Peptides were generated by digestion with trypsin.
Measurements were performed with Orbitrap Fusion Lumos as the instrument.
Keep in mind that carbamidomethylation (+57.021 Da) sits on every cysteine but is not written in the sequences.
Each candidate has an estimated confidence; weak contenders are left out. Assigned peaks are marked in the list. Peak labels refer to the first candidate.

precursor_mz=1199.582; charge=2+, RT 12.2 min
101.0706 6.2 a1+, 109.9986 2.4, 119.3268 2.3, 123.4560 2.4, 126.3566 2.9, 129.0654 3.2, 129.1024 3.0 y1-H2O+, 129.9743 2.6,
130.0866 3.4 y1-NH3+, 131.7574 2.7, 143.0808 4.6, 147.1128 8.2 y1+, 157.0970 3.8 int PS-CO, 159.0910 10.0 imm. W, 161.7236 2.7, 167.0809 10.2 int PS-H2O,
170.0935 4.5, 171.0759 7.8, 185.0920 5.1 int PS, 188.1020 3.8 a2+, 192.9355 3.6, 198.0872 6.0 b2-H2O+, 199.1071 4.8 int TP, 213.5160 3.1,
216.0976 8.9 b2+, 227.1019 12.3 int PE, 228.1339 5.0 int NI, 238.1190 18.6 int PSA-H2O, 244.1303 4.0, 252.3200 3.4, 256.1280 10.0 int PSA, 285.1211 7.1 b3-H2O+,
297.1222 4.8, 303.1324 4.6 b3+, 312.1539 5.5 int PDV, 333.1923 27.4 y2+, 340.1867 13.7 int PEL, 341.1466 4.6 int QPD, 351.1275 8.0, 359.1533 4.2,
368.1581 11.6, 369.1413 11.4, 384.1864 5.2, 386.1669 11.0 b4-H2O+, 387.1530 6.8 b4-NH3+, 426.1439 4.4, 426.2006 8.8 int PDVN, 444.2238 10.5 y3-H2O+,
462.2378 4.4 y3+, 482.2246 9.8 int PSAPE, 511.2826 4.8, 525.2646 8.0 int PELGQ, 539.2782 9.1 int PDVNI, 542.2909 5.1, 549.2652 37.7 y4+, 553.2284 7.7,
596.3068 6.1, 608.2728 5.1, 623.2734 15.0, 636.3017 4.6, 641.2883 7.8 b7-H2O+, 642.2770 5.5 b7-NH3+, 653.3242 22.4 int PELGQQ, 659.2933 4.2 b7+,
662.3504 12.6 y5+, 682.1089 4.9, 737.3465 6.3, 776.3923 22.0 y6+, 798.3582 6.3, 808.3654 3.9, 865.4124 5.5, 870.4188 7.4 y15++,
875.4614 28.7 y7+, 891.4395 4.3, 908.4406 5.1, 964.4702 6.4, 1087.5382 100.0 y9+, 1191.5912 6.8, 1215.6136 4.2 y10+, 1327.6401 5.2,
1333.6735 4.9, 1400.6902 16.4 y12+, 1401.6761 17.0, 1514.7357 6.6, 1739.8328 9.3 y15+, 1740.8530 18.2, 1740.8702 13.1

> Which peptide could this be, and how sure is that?
QSSTPSAPELGQQPDVNISEWK (firm, 99%)

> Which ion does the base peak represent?
m/z 1087.5382 = y9+; the last 9 residues (PDVNISEWK), charge 1+.

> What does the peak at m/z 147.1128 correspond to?
m/z 147.1128 corresponds to y1+, i.e. the last residue (K), charge 1+.

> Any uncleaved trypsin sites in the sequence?
No missed cleavages.

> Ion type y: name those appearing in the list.
y1, y2, y3, y4, y5, y6, y7, y9, y10, y12 and y15.